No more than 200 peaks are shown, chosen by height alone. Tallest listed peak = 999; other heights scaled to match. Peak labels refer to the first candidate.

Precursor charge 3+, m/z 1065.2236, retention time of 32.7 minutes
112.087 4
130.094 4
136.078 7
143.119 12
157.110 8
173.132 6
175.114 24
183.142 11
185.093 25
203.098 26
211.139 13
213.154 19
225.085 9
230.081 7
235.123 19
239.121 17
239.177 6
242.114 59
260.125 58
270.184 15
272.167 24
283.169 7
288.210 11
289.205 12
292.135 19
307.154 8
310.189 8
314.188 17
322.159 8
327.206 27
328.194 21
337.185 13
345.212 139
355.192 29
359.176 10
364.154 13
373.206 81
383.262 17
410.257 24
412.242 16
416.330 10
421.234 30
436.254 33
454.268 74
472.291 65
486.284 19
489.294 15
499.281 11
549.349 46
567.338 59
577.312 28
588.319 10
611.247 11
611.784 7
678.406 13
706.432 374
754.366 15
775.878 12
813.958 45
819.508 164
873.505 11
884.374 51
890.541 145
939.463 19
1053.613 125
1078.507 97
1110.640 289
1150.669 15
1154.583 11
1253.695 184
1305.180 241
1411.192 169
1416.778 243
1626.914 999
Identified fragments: -
Call: not identified
Observed mass: 3192.649 Da

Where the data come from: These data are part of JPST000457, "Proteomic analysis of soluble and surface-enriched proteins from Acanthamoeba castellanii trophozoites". Recorded for this sample: organism: Acanthamoeba castellanii; material: trophozoite cells; method: SDS-PAGE gel bands, nanoESI LC-MS/MS. Enzyme used for proteolysis: trypsin.